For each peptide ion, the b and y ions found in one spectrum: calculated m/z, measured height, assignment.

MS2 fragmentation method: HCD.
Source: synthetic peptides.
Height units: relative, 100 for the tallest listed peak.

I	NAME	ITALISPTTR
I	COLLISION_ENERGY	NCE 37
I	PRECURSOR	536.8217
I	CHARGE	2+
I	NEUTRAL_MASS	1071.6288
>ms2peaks
175.12/38% = y1
215.14/19% = b2
276.17/3% = y2
286.18/23% = b3
399.26/6% = b4
474.27/28% = y4
561.30/88% = y5
674.38/100% = y6
787.47/41% = y7
858.50/78% = y8
959.55/30% = y9
//

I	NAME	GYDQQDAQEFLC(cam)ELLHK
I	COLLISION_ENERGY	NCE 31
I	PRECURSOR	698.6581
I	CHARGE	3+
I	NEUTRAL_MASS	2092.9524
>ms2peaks
147.11/28% = y1
221.09/87% = b2
284.17/67% = y2
336.12/37% = b3
397.26/33% = y3
510.34/20% = y4
639.38/15% = y5
658.84/16% = y10(2+)
694.36/17% = y11(2+)
751.87/29% = y12(2+)
799.41/100% = y6
815.90/21% = y13(2+)
912.50/64% = y7
937.44/32% = y15(2+)
1059.57/46% = y8
1188.61/44% = y9
1316.67/23% = y10
1387.70/18% = y11
1502.73/16% = y12
//

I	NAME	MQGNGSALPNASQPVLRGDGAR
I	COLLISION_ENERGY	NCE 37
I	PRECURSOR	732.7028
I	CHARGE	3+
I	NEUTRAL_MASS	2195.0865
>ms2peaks
175.12/21% = y1
260.11/18% = b2
303.18/66% = y3
317.13/6% = b3
470.77/6% = y9(2+)
475.23/8% = y5
534.80/2% = y10(2+)
578.32/5% = y11(2+)
613.83/7% = y12(2+)
670.86/7% = y13(2+)
719.38/100% = y14(2+)
775.92/20% = y15(2+)
811.44/16% = y16(2+)
854.96/11% = y17(2+)
883.47/15% = y18(2+)
940.49/8% = y19(2+)
969.00/33% = y20(2+)
1155.62/1% = y11
1437.76/2% = y14
//

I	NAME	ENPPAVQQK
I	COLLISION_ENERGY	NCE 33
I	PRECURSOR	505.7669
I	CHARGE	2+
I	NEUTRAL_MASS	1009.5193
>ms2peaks
147.11/7% = y1
244.09/14% = b2
275.17/4% = y2
335.70/26% = y6(2+)
384.22/100% = y7(2+)
403.23/5% = y3
502.30/6% = y4
573.34/11% = y5
670.39/55% = y6
767.44/53% = y7
//